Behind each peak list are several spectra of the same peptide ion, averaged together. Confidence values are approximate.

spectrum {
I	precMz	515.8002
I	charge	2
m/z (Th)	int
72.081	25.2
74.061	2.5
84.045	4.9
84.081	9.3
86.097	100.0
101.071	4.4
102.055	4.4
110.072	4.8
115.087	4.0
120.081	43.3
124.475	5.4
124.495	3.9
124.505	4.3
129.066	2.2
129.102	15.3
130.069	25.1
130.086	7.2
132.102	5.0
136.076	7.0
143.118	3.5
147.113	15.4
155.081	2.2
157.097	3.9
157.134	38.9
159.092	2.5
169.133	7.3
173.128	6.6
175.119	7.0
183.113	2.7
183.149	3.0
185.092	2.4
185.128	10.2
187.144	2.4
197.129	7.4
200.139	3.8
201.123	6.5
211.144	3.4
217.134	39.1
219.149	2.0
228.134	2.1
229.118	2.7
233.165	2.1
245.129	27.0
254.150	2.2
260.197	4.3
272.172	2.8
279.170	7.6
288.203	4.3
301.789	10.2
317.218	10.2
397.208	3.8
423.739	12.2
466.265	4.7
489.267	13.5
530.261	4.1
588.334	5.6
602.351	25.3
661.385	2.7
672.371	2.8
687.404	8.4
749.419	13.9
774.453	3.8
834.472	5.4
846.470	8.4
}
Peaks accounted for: 147.113 -> y1 | 260.197 -> y2 | 317.218 -> y3 | 489.267 -> y5 | 602.351 -> y6 | 749.419 -> y7 | 846.470 -> y8 | 423.739 -> y8++ | 185.128 -> b2 | 129.102 -> y1-H2O | 130.086 -> y1-NH3 | 157.134 -> a2 | 183.149 -> int(LP-CO) | 211.144 -> int(LP) | 217.134 -> int(PF-CO) | 245.129 -> int(PF) | 530.261 -> int(PFIGD) | 84.081 -> immonium K-NH3 | 86.097 -> immonium L/I | 120.081 -> immonium F
Hits:
* ALPFIGDGLK	0.99
Modified residues: none; Elemental formula: C49H79N11O13; Monoisotopic mass: 1029.5859 Da; Matched intensity: 63%; Backbone bonds with an ion: 7 of 9; From protein: DNA topoisomerase 4 subunit A (parC, P0AFI2); Position in protein: 30-39; Taxon: Escherichia coli

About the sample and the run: Sampled organism(s): Escherichia coli. Ions fragmented via HCD.